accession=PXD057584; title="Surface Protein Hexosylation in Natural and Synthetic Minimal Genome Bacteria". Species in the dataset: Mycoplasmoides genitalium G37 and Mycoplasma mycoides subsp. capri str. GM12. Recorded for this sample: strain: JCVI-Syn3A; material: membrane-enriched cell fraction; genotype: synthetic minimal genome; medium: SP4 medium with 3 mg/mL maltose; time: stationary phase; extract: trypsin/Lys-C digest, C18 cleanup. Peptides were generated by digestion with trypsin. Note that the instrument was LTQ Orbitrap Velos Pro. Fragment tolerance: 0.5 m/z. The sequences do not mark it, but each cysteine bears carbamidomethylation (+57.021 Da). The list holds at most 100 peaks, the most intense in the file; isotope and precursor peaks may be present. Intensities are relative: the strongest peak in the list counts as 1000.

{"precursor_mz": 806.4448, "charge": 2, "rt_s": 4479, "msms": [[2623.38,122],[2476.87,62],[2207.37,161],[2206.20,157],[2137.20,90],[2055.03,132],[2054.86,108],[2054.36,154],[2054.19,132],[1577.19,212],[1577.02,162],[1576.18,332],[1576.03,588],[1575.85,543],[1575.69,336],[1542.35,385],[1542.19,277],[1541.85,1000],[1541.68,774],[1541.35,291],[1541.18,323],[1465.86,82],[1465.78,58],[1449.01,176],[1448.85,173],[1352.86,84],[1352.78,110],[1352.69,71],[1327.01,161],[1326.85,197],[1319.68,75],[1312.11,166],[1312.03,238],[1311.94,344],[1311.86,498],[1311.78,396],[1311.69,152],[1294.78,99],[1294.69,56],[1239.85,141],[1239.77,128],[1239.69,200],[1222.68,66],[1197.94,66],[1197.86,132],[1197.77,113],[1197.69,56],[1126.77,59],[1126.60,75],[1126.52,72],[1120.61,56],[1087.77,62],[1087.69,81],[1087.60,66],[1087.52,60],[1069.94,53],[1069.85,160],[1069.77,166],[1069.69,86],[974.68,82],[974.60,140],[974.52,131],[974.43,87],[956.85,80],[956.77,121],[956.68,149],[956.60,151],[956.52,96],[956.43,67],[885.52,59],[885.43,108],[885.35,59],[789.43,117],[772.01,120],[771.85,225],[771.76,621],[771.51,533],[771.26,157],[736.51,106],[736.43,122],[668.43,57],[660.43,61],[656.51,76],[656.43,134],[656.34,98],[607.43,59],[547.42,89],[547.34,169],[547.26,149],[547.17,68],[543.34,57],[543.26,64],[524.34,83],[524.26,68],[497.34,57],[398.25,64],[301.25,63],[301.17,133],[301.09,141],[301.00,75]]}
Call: YHNQLNDQILLIK [highly likely]
Modified residues: none; Calculated mass: 1610.8780 Da; Error: -1.9 ppm; Share of listed intensity explained: 14%; Protein: UvrABC system protein C (uvrC, Q6MTU8); Protein positions: 525-537
Marked peaks:
b2: 301.09
b3-NH3: 398.25
b4: 543.26
b5: 656.43
b7: 885.43
y8: 956.60
y9: 1069.77
b9: 1126.60
y10: 1197.86
b10-NH3: 1222.68
b10: 1239.69
y11-NH3: 1294.78
y11: 1311.86
b11: 1352.78
y12: 1449.01
b12: 1465.86